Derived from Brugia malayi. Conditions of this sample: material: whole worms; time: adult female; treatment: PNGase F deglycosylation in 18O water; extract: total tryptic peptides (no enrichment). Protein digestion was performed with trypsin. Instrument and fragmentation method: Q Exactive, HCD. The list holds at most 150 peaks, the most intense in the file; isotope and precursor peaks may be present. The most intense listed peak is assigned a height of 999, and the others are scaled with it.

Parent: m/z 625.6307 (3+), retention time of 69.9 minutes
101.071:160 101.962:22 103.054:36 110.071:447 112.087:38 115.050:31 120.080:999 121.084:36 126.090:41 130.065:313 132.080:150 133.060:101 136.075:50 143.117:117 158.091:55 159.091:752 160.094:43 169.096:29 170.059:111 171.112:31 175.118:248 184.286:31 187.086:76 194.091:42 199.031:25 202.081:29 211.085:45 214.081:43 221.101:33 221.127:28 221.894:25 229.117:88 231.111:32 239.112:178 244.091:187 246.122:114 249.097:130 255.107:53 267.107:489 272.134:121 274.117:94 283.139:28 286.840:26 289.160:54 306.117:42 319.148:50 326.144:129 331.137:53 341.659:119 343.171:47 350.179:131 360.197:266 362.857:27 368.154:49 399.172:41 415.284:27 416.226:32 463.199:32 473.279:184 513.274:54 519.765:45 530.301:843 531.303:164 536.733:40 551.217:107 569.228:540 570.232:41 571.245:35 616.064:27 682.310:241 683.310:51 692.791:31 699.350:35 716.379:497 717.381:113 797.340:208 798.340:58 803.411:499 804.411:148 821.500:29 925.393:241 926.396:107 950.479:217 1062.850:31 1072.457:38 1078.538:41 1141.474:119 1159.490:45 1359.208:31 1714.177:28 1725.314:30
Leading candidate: HETSNIDQFSWGIANR - very high
Modifications: none | Chemical formula: C81H119N25O27 | Matched intensity: 84% | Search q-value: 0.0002 | Precursor neutral mass: 1873.870 Da
Annotated peaks:
* 101.071 = Q immonium
* 110.071 = H immonium
* 112.087 = R-17 immonium
* 120.080 = F immonium
* 121.084 = F immonium iso1
* 143.117 = int GI-28
* 158.091 = y1-17
* 159.091 = W immonium
* 160.094 = W immonium iso1
* 171.112 = int GI
* 175.118 = y1
* 202.081 = int SN
* 229.117 = int ID
* 239.112 = a2
* 244.091 = int DQ
* 246.122 = int SW-28
* 249.097 = b2-18
* 267.107 = b2
* 272.134 = y2-17
* 274.117 = int SW
* 289.160 = y2
* 331.137 = int SWG
* 341.659 = b6^2
* 343.171 = y3-17
* 350.179 = y6-17^2
* 360.197 = y3
* 368.154 = b3
* 399.172 = b7^2
* 463.199 = b8^2
* 473.279 = y4
* 513.274 = y5-17
* 530.301 = y5
* 531.303 = y5 iso1
* 536.733 = b9^2
* 551.217 = b5-18
* 569.228 = b5
* 570.232 = b5 iso1
* 571.245 = b10-18^2
* 682.310 = b6
* 683.310 = b6 iso1
* 692.791 = b12-18^2
* 699.350 = y6-17
* 716.379 = y6
* 717.381 = y6 iso1
* 797.340 = b7
* 798.340 = b7 iso1
* 803.411 = y7
* 804.411 = y7 iso1
* 925.393 = b8
* 926.396 = b8 iso1
* 950.479 = y8
* 1072.457 = b9
* 1078.538 = y9
* 1141.474 = b10-18
* 1159.490 = b10